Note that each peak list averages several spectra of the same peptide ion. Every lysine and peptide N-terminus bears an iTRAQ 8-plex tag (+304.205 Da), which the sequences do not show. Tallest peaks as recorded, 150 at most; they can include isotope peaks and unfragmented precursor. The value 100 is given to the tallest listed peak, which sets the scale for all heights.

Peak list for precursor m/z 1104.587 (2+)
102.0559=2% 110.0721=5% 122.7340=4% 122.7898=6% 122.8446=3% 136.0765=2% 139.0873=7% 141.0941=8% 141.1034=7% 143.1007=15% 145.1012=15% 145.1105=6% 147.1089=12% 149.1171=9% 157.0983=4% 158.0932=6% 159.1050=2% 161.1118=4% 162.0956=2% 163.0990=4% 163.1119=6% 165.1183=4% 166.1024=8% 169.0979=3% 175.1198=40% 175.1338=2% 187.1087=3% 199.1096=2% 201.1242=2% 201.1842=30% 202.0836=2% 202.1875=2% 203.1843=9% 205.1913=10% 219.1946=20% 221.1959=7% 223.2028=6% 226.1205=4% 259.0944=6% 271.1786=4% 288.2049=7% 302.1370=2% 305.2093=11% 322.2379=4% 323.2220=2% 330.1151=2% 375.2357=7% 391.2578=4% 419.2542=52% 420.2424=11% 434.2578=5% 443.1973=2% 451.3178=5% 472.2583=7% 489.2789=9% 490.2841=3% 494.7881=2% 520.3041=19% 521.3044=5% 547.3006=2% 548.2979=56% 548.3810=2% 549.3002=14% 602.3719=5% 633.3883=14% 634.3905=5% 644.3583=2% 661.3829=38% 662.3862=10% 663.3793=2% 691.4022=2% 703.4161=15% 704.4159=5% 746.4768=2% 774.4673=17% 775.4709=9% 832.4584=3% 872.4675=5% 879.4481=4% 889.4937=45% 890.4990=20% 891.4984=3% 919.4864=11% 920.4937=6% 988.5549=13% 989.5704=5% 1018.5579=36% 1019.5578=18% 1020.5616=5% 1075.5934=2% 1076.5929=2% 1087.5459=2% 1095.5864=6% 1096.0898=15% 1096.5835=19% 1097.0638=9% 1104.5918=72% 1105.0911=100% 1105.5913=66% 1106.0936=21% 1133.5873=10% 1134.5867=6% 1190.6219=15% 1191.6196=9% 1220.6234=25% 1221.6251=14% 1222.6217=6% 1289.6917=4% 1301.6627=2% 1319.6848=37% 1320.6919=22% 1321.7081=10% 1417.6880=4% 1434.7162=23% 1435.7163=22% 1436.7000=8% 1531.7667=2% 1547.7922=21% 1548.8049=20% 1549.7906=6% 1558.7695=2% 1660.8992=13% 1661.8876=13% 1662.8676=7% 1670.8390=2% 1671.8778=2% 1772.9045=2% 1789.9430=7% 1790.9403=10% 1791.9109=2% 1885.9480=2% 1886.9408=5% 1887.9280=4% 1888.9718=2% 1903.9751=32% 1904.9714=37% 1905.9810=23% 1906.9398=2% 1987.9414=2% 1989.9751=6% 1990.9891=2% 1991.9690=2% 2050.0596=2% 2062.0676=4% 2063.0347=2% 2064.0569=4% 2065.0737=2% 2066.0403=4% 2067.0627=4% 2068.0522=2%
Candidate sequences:
  NELLDVSDVSETINSIR (0.99)
Mods: only the fixed ones
Cleavages seen: 16 of 16
From protein: Protein translocase subunit SecA (secA, P10408)
Protein's organism: Escherichia coli
Residues the ladder does not order: none
What each peak is: 102.0559 [E immonium]; 158.0932 [y1-NH3]; 169.0979 [VS-H2O internal]; 175.1198 [y1]; 187.1087 [VS internal]; 201.1242 [SI internal]; 202.0836 [NS internal]; 271.1786 [y2-NH3]; 288.2049 [y2]; 302.1370 [DVS internal]; 305.2093 [cleaved tag]; 375.2357 [y3]; 391.2578 [a1]; 419.2542 [b1]; 472.2583 [y4-NH3]; 489.2789 [y4]; 490.2841 [y4 M+1]; 520.3041 [a2]; 521.3044 [a2 M+1]; 548.2979 [b2]; 549.3002 [b2 M+1]; 602.3719 [y5]; 633.3883 [a3]; 634.3905 [a3 M+1]; 644.3583 [b3-NH3]; 661.3829 [b3]; 662.3862 [b3 M+1]; 663.3793 [b3 M+2]; 703.4161 [y6]; 704.4159 [y6 M+1]; 746.4768 [a4]; 774.4673 [b4]; 775.4709 [b4 M+1]; 832.4584 [y7]; 872.4675 [b5-NH3]; 889.4937 [b5]; 890.4990 [b5 M+1]; 891.4984 [b5 M+2]; 919.4864 [y8]; 920.4937 [y8 M+1]; 988.5549 [b6]; 989.5704 [b6 M+1]; 1018.5579 [y9]; 1019.5578 [y9 M+1]; 1020.5616 [y9 M+2]; 1075.5934 [b7]; 1076.5929 [b7 M+1]; 1095.5864 [parent-H2O^2]; 1096.0898 [parent-NH3^2]; 1096.5835 [parent-NH3^2 M+1]; 1104.5918 [parent^2]; 1105.0911 [parent^2 M+1]; 1105.5913 [parent^2 M+2]; 1106.0936 [parent^2 M+3]; 1133.5873 [y10]; 1134.5867 [y10 M+1]; 1190.6219 [b8]; 1191.6196 [b8 M+1]; 1220.6234 [y11]; 1221.6251 [y11 M+1]; 1222.6217 [y11 M+2]; 1289.6917 [b9]; 1301.6627 [y12-H2O]; 1319.6848 [y12]; 1320.6919 [y12 M+1]; 1321.7081 [y12 M+2]; 1417.6880 [y13-NH3]; 1434.7162 [y13]; 1435.7163 [y13 M+1]; 1436.7000 [y13 M+2]; 1547.7922 [y14]; 1548.8049 [y14 M+1]; 1549.7906 [y14 M+2]; 1660.8992 [y15]; 1661.8876 [y15 M+1]; 1662.8676 [y15 M+2]; 1772.9045 [y16-NH3]; 1789.9430 [y16]; 1790.9403 [y16 M+1]; 1903.9751 [b15-NH3]; 1904.9714 [b15-NH3 M+1]; 1905.9810 [b15-NH3 M+2]

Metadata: The sample comes from Escherichia coli. Ion dissociation was performed by HCD.